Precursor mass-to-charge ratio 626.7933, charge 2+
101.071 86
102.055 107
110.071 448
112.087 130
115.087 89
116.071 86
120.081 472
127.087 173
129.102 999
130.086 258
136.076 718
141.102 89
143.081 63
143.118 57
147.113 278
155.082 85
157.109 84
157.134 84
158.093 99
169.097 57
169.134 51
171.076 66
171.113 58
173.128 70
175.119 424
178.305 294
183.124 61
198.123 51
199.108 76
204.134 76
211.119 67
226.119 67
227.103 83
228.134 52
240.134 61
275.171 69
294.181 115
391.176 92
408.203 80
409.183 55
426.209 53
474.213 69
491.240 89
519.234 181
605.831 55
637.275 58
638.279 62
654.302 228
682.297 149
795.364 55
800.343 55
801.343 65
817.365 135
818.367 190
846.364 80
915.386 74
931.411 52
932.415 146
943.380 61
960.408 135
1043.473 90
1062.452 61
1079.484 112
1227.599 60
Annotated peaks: imm Q = 101.071, imm R-NH3 = 112.087, imm F = 120.081, y1-H2O = 129.102, y1-NH3 = 130.086, imm Y = 136.076, y1 = 147.113, b2-NH3 = 211.119, y2 = 294.181, b3 = 391.176, a4 = 491.240, b4 = 519.234, a5 = 654.302, b5 = 682.297
Best hit: RAM[Dioxidation]QYYNFK (high)
PTMs: dioxidation on M3; Calculated mass: 1251.5706 Da; Matched intensity: 44%; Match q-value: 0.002; Precursor neutral mass: 1251.572 Da; Order not shown by the fragments: R1-M3, Y6-N7

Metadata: The biological source of the sample is Scylla paramamosain. Label-free proteomics of mud crab gills to study responses to low (5 ppt) and high (33 ppt) salinity compared with 25 ppt control, after 6 hours and 10 days of exposure. Three individuals per group were sampled. Cleaved with trypsin. Peptides were fragmented with HCD and the spectra were recorded on Orbitrap Fusion Lumos.